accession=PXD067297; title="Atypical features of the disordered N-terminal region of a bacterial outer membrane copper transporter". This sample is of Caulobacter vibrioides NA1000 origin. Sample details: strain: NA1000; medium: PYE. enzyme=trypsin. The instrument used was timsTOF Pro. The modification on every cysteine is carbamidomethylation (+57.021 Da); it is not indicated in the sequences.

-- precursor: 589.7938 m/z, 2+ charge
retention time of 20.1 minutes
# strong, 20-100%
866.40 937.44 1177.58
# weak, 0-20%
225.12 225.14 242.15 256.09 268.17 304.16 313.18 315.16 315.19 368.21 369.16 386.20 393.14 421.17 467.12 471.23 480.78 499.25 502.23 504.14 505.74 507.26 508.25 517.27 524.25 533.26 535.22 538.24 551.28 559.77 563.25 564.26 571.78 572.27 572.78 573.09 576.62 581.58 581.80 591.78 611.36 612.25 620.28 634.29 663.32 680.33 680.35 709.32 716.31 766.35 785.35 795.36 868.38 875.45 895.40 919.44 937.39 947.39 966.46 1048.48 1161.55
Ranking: {"LQAADYNVER": "99%"}
PTMs: none | Theoretical neutral mass: 1177.5728 Da | Intensity explained: 53% | From protein: ATP-dependent Clp protease ATP-binding subunit ClpX (clpX, B8GX14) | Residues: 165-174 | Species: Caulobacter vibrioides | Observed mass: 1177.573 Da | Residues the ladder does not order: N7-V8, E9-R10
Interpreted peaks:
225.12 → b2-17
242.15 → b2
304.16 → y2
313.18 → b3
386.20 → y3-17
421.17 → int(AADY)
499.25 → b5
517.27 → y4
524.25 → y9-18^2+
533.26 → y9^2+
663.32 → y5-17
680.33 → y5
795.36 → y6
866.40 → y7
919.44 → y8-18
937.44 → y8
1048.48 → y9-17